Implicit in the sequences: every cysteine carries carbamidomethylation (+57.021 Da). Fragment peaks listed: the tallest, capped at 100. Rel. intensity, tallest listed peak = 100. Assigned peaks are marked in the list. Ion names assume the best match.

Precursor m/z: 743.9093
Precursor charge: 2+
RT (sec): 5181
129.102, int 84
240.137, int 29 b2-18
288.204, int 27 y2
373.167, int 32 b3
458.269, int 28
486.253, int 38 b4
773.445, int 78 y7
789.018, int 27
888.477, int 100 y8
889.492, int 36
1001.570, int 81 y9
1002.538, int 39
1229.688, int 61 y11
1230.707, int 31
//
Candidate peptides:
- KEDIIDAVVESLR	very high
Modified residues: none | Formula: C64H111N17O23 | Intensity explained: 65% | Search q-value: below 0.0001 | Protein match: Transcription termination/antitermination protein NusA (nusA, A0A0H2ZL13) | Protein positions: 20-32 | Species: Streptococcus pneumoniae | Measured neutral mass: 1485.804 Da

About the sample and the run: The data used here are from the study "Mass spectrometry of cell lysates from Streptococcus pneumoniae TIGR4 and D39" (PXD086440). The study's record names Streptococcus pneumoniae TIGR4 and Streptococcus pneumoniae D39. Sample conditions: strain: D39; genotype: wild type; material: cell lysate; extract: size-exclusion fractions 4-5, >10 kDa, SDS-PAGE band. Digested with trypsin. The peptides were measured on Q Exactive HF.